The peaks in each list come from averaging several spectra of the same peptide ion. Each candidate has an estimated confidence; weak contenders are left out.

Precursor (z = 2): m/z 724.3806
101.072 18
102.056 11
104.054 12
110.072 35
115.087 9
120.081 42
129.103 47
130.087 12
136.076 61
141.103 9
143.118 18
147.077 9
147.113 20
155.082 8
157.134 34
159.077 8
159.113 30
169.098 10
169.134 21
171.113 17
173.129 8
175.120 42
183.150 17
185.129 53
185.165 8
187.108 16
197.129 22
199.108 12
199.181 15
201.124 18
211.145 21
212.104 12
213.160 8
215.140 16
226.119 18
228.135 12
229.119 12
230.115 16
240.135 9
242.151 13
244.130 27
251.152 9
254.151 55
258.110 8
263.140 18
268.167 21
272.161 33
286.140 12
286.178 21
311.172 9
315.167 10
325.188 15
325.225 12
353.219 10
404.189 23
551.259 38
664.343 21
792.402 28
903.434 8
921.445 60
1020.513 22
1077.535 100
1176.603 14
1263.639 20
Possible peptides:
1. LASVGVEQIFGGDR - near certain
Mods: none
Chemical formula: C63H102N18O21
Calculated monoisotopic mass: 1446.7467 Da
Share of listed intensity explained: 60%
Cleavages seen: 10 of 13
What each peak is: y1 (175.120); y4 (404.189); y5 (551.259); y6 (664.343); y7 (792.402); y8 (921.445); y9 (1020.513); y10 (1077.535); y11 (1176.603); y12 (1263.639); b2 (185.129); b3 (272.161); y8-H2O (903.434); b3-H2O (254.151); b4-H2O (353.219); a2 (157.134); int AS (159.077); int SV-CO (159.113); int SV-H2O (169.098); int SV (187.108); int VE-CO (201.124); int SVG-H2O (226.119); int VE (229.119); int EQ-CO (230.115); int QI (242.151); int SVG (244.130); int EQ (258.110); int GVE (286.140); int ASVG (315.167); immonium Q (101.072); immonium E (102.056); immonium F (120.081)

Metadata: The sample under study is from Escherichia coli. Fragmentation type: HCD.